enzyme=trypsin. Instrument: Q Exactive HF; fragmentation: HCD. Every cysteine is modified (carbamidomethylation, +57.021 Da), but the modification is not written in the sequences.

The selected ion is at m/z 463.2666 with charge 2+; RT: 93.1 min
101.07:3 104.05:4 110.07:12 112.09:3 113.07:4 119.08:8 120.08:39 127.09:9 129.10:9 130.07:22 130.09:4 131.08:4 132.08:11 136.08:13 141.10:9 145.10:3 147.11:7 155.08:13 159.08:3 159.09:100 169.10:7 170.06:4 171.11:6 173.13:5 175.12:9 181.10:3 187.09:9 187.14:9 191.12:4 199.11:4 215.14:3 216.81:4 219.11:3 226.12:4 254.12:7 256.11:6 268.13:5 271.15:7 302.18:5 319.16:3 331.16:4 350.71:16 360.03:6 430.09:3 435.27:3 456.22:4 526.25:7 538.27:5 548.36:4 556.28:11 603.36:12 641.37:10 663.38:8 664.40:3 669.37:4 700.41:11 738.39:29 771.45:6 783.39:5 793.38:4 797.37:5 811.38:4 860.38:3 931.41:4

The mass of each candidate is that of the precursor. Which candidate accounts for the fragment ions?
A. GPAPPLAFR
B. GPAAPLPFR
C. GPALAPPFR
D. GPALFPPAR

A fits best.

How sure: 0.99
Fragment annotation:
| m/z | ion |
|---|---|
| 112.09 | imm R-NH3 |
| 120.08 | imm F |
| 127.09 | a2 |
| 155.08 | b2 |
| 175.12 | y1 |
| 226.12 | b3 |
| 302.18 | y5^2 |
| 350.71 | y6^2 |
| 603.36 | y5 |
| 700.41 | y6 |
| 771.45 | y7 |